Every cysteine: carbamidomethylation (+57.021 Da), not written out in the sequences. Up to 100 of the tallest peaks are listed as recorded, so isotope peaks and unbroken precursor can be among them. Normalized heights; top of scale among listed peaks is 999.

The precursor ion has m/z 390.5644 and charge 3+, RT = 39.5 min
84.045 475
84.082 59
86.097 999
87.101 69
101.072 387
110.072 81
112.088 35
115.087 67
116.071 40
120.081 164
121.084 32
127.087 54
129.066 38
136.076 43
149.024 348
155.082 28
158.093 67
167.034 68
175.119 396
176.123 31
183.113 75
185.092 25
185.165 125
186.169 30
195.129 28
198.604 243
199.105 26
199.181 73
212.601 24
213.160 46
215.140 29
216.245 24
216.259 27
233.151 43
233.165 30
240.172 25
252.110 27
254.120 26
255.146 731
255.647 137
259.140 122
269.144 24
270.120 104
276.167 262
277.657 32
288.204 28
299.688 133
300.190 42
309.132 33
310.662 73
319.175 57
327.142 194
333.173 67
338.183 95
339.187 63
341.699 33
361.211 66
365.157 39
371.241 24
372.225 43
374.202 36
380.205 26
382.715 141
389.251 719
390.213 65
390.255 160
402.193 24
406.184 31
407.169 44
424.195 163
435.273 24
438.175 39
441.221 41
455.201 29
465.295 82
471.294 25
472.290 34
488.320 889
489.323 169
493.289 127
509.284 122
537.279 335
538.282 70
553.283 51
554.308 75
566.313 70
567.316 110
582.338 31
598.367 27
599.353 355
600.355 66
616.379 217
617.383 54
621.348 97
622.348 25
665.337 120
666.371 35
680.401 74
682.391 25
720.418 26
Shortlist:
#1 (carb)-SRGPIQVLTR (confidence 0.85)
PTMs: carbamylation on the N-terminus
Chemical formula: C49H88N18O15
Monoisotopic mass: 1168.6677 Da
Intensity explained: 56%
Precursor neutral mass: 1168.671 Da
Order not shown by the fragments: S1-P4
Annotated peaks: imm Q-NH3 (84.05), imm L/I (86.10), imm L/I M+1 (87.10), imm Q (101.07), imm R-NH3 (112.09), internal GP-CO (127.09), internal GP (155.08), y1-NH3 (158.09), y1 (175.12), y1 M+1 (176.12), internal VL-CO (185.17), internal VL-CO M+1 (186.17), y3^2 (195.13), b4-NH3^2 (212.60), internal VL (213.16), internal LT (215.14), y2-NH3 (259.14), b5-NH3^2 (269.14), b2-NH3 (270.12), y2 (276.17), b5^2 (277.66), y5-H2O^2 (299.69), y5-H2O^2 M+1 (300.19), b3-NH3 (327.14), b6-NH3^2 (333.17), y3-H2O (371.24), y3-NH3 (372.23), b4-NH3 (424.20), b4 (441.22), y4-NH3 (471.29), y4 (488.32), y4 M+1 (489.32), b5-NH3 (537.28), b5-NH3 M+1 (538.28), b5 (554.31), y5-H2O (598.37), y5-NH3 (599.35), y5-NH3 M+1 (600.36), y5 (616.38), y5 M+1 (617.38), b6-NH3 (665.34)

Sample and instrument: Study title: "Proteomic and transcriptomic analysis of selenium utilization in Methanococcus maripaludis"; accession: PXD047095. Source organism: Methanococcus maripaludis. Recorded for this sample: strain: JJ (DSM 2067); genome: CP026606; material: cells; medium: McSe medium. Proteins were cut into peptides with trypsin. Recorded with HCD fragmentation (instrument: Q Exactive).